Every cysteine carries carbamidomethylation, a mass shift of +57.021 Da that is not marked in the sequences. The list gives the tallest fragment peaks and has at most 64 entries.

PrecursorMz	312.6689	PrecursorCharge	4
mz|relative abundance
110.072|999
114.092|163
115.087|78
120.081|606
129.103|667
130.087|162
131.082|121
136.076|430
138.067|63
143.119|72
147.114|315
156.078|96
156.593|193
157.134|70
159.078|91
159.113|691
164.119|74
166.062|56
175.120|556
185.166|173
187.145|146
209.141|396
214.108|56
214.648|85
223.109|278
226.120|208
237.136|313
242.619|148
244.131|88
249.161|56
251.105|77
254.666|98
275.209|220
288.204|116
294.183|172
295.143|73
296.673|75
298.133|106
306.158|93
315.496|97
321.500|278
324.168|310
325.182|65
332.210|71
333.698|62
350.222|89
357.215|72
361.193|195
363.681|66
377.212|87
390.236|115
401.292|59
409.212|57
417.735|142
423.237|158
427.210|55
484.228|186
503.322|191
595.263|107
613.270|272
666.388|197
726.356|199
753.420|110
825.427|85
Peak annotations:
- y1 +R, 175.120
- y2 2+ +H, 156.593
- y3 +D, 427.210
- y3 2+, 214.108
- y4 +G, 484.228
- y4 2+, 242.619
- y5 +E, 613.270
- y6 +I, 726.356
- y6 2+, 363.681
- y7 +V, 825.427
- y8 3+ +H, 321.500
- b4, 423.237
- y5-H2O, 595.263
- y5-H2O 2+, 298.133
- a2, 159.113
- int(SVH-H2O), 306.158
- int(SVH), 324.168
- int(HVI), 350.222
- H immonium, 110.072
Putative peptide: VSVHVIEGDHR
Est. probability: 99%
Other possibilities: none found
Modifications: none; Theoretical neutral mass: 1246.6418 Da; Bond coverage: 8 of 10; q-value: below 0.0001; From protein: Fatty acid synthase (FASN, P49327); Location: 2472-2482; Neutral mass: 1246.646 Da; Residues whose order the peaks leave open: V1-V3

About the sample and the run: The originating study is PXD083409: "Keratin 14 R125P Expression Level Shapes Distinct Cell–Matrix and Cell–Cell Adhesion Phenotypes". Species of origin: Homo sapiens. Experimental condition: material: integrin adhesion complexes from keratinocytes; time: 72 h culture; extract: DTBP-crosslinked integrin adhesion complex isolation, in-gel trypsin digestion. Proteolysis was carried out with trypsin. The measurements were made on Q Exactive HF.